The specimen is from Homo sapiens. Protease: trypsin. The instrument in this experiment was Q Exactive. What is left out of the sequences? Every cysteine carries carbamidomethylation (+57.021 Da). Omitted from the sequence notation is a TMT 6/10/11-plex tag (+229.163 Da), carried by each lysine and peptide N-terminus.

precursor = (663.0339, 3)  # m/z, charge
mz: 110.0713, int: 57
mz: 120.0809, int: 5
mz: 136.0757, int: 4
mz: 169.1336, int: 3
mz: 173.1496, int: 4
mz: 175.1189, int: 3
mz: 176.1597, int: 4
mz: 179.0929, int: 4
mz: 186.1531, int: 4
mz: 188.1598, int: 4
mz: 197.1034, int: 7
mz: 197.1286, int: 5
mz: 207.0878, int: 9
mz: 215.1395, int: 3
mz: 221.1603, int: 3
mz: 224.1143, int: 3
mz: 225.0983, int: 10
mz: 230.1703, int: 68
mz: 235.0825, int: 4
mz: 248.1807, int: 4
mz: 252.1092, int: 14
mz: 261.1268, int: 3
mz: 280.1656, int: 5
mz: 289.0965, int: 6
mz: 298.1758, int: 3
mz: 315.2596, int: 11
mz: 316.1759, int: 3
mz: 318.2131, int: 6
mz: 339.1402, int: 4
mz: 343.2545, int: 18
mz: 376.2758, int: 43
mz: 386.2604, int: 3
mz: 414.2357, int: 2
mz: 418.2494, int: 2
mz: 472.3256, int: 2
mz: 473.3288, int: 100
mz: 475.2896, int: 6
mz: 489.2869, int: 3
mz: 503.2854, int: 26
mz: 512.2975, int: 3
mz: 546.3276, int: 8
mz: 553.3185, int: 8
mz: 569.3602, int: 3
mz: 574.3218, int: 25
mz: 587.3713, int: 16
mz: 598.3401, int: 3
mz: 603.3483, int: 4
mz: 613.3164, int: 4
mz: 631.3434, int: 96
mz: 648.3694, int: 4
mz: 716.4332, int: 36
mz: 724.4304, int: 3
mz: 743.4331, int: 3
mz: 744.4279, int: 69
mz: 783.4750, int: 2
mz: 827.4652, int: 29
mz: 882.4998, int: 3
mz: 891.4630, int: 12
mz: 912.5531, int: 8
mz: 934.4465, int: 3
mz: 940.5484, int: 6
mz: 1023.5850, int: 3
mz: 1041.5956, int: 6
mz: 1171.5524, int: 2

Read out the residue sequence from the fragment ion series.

Precursor m/z = 663.0339, charge = 3+, neutral mass = 1986.080 Da.

Stepping through the y ions from the C-terminus, beginning from water plus a proton (19.018):
y1 376.2758: +357.2580 = K(+229.16)
y2 473.3288: +97.0530 = P
y3 587.3713: +114.0425 = N
y4 724.4304: +137.0591 = H
y6 882.4998: +158.0694 = tentatively A + S, or G + T, order unknown
Step from the last y ion to MH+: 1104.59 = a gap (residues unknown)

b-ion series, N-terminus onward, starting at 1.007 (a proton):
b1 343.2545: +342.2472 = L/I with the terminal +229.16
b2 503.2854: +160.0309 = C(+57.02)
b3 574.3218: +71.0364 = A
b4 631.3434: +57.0216 = G
b5 744.4279: +113.0845 = L/I
b6 891.4630: +147.0351 = M(+15.99)

Joining the ladders at b 891.4630 and y 882.4998: 214.13 = tentatively L/I + T, order unknown

Partial sequence: LCAGLM[Oxidation]<gap 214.13><gap 158.0694>HNPK. Each L may be isoleucine.

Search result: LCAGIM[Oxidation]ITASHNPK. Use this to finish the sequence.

- IT: calculated 214.132, observed 214.13
- AS: calculated 158.069, observed 158.0694
Calculated mass 1986.080 Da; observed 1986.080 Da.

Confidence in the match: near certain, 99%
Ion assignments:
m/z 473.3288: y2
m/z 631.3434: b4
m/z 744.4279: b5
m/z 230.1703: intact tag
m/z 110.0713: imm. H
m/z 376.2758: y1
m/z 716.4332: a5
m/z 827.4652: b6-CH4SO
m/z 503.2854: b2
m/z 574.3218: b3
m/z 343.2545: b1
m/z 587.3713: y3
m/z 252.1092: internal-HN
m/z 891.4630: b6
m/z 315.2596: a1
m/z 225.0983: internal-SH
m/z 207.0878: internal-SH-H2O
m/z 546.3276: a3
m/z 197.1034: internal-SH-CO
m/z 289.0965: internal-CAG
m/z 1041.5956: b8-CH4SO
m/z 940.5484: b7-CH4SO
m/z 475.2896: a2
m/z 197.1286: internal-IT-H2O
m/z 339.1402: internal-SHN
m/z 603.3483: a4
m/z 261.1268: internal-IM[Oxidation]
m/z 724.4304: y4
m/z 224.1143: internal-HN-CO
m/z 569.3602: y3-H2O
m/z 215.1395: internal-IT
m/z 882.4998: y6